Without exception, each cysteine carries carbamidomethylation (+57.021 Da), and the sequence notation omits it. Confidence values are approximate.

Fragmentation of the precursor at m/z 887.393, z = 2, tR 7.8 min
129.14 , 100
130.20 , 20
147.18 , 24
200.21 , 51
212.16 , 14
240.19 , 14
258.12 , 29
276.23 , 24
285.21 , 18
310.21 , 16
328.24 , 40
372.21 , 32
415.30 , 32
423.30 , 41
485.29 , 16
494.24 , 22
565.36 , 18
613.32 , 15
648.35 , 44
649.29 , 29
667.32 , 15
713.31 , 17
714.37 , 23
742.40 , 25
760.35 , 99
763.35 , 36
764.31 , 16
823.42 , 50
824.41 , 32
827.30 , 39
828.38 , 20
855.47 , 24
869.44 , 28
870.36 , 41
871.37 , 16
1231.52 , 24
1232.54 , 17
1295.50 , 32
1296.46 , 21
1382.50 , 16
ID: AKQSPNSM[+15.9949]SDM[+15.9949]AAFEK
Confidence: confident, 99%
Lower-ranked matches: none in contention
PTMs: oxidation on M8 and oxidation on M11 | Molecular formula: C72H116N20O28S2 | Share of listed intensity explained: 40% | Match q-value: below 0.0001 | Protein match: Ubiquinol oxidase subunit 2 (cyoA, A0A9Q6Z9G2) | Location: 238-253 | Observed mass: 1772.771 Da
Ion assignments:
y1-H2O: 129.14
y1: 147.18
b2: 200.21
y2-H2O: 258.12
y2: 276.23
b3-H2O: 310.21
b3: 328.24
b4: 415.30
y3: 423.30
y4 or b5-H2O: 494.24
y5: 565.36
b7: 713.31
y7: 827.30
y7 iso1: 828.38

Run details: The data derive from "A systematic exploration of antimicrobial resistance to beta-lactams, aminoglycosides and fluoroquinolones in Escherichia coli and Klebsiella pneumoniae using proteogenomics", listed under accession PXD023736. Material from Escherichia coli was analysed. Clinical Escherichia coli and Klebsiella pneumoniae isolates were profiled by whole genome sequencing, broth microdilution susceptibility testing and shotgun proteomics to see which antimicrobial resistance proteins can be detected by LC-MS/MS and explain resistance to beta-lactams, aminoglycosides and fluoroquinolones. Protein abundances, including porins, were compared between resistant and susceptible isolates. The sample: material: cell pellet; medium: Mueller-Hinton II broth; time: overnight culture. The proteins had been digested by trypsin. Instrument: Orbitrap Fusion Lumos; fragmentation: HCD. Low-resolution MS/MS; allow 0.5 m/z on fragment masses.